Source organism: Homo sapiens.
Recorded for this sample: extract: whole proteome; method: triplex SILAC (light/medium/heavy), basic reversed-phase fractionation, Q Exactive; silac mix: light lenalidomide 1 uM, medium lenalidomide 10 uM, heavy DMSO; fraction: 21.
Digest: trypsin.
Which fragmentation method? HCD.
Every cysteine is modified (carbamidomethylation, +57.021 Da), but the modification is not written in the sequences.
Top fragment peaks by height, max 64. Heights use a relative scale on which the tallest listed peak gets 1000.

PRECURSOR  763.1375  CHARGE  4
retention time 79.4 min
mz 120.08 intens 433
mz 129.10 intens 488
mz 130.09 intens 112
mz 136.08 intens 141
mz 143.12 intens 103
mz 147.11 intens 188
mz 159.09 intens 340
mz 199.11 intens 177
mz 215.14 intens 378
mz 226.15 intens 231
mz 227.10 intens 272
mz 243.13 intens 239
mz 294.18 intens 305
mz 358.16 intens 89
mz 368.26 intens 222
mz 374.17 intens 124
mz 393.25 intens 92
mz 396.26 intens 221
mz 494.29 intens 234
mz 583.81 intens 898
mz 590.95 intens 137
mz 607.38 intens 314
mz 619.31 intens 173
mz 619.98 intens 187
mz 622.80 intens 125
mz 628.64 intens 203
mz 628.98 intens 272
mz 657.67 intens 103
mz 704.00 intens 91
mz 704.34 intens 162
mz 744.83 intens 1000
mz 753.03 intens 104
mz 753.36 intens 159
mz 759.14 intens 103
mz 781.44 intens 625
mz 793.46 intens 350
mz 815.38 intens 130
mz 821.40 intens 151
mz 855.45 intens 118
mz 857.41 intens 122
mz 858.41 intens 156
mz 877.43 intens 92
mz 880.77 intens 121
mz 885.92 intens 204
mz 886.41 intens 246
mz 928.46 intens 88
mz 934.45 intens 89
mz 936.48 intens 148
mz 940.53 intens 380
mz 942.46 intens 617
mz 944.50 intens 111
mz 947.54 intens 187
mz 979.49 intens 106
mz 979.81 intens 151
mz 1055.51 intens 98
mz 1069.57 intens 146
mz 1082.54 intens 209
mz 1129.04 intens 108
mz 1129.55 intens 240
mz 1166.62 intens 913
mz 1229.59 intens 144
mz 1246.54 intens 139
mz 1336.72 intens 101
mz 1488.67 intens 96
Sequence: IEDEKKDEEKEDPKGIPEFWLTVFK - very strong, 99%
Calculated mass: 3048.5332 Da; Precursor error: -4.0 ppm; Share of listed intensity explained: 79%; Backbone bonds with an ion: 17 of 24; Protein's organism: Homo sapiens; Measured neutral mass: 3048.521 Da; Residues the ladder does not order: E4-D7, E8-K10, E11-D12, P13-K14
Identified fragments: 744.83 = b12^2, 1166.62 = y9, 583.81 = y9^2, 781.44 = y13^2, 942.46 = b16^2, 129.10 = y1-18, 120.08 = imm. F, 940.53 = y7, 215.14 = a2, 793.46 = y6, 159.09 = imm. W, 607.38 = y5, 294.18 = y2, 628.98 = b16^3+i, 227.10 = int PE, 1129.55 = b19^2+i, 243.13 = b2, 494.29 = y4, 226.15 = int PK, 396.26 = int PKGI, 885.92 = b15^2, 628.64 = b16^3, 147.11 = y1, 199.11 = int PE-28, 753.36 = b19^3+i, 858.41 = b7, 936.48 = y23^3, 1069.57 = y8, 590.95 = b15^3, 622.80 = b10^2, 374.17 = int PEF, 857.41 = b14^2, 130.09 = y1-17, 1129.04 = b19^2, 979.49 = y24^3, 753.03 = b19^3, 1336.72 = y11, 1055.51 = b18^2, 1488.67 = b12, 393.25 = y3, 704.00 = b18^3, 358.16 = b3